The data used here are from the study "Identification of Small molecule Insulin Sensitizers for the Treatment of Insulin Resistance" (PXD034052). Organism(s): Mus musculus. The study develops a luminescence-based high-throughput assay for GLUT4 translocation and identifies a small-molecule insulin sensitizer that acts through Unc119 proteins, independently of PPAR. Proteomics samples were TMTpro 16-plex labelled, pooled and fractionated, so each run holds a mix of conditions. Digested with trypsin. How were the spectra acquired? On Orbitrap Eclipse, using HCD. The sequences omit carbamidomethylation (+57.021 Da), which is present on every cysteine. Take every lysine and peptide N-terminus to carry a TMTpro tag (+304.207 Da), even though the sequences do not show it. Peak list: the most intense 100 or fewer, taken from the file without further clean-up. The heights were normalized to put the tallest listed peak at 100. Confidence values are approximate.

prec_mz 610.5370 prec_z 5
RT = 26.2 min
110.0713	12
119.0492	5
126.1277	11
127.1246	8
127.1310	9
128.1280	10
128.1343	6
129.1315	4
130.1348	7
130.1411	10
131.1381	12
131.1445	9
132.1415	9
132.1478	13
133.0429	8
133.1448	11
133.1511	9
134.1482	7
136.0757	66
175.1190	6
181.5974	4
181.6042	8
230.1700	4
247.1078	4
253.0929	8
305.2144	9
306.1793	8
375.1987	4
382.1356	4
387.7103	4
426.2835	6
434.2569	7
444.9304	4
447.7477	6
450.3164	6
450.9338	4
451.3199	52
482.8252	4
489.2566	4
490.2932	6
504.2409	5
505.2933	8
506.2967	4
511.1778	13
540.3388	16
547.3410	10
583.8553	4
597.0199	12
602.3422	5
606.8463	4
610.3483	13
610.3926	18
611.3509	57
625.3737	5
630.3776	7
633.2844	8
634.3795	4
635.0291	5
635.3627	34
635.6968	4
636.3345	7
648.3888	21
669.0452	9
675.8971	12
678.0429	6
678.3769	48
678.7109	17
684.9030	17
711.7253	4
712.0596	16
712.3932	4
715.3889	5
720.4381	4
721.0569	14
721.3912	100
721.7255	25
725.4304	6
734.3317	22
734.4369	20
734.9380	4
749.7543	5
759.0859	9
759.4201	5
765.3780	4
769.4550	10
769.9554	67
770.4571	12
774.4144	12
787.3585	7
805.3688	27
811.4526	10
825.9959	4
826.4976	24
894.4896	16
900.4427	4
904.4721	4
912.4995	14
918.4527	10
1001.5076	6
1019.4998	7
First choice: KNLDSTTVAIHDEEIYCK
Conf.: very high
Modified residues: only the fixed ones; Formula: C115[13C]21H221N27[15N]6O42S; Monoisotopic mass: 3047.6419 Da; Precursor mass error: +2.2 ppm; Intensity explained: 64%; Bonds covered: 16 of 17; Residues whose order the peaks leave open: K1-N2
Fragment assignments: imm. H at 110.0713, tag reporter at 126.1277, tag reporter at 127.1246, tag reporter at 127.1310, tag reporter at 128.1280, tag reporter at 128.1343, tag reporter at 129.1315, tag reporter at 130.1348, tag reporter at 130.1411, tag reporter at 131.1381, tag reporter at 131.1445, tag reporter at 132.1415, tag reporter at 132.1478, imm. C(cam) at 133.0429, tag reporter at 133.1448, tag reporter at 133.1511, tag reporter at 134.1482, imm. Y at 136.0757, int HD at 253.0929, whole tag at 305.2144, y2^2 at 306.1793, int HDE at 382.1356, y3^2 at 387.7103, b2^2 at 426.2835, y1 at 451.3199, b3^2 at 482.8252, int HDEE at 511.1778, b4^2 at 540.3388, b5^2 at 583.8553, b11^3 at 597.0199, b6-H2O^2 at 625.3737, b6^2 at 634.3795, b12^3 at 635.3627, b12^3 iso1 at 635.6968, b7-H2O^2 at 675.8971, b13^3 at 678.3769, b13^3 iso1 at 678.7109, b7^2 at 684.9030, b14^3 at 721.3912, b14^3 iso1 at 721.7255, b8-H2O^2 at 725.4304, b8^2 at 734.4369, b8^2 iso1 at 734.9380, b15^3 at 759.0859, b15^3 iso1 at 759.4201, b9^2 at 769.9554, b9^2 iso1 at 770.4571, y3 at 774.4144, b10^2 at 826.4976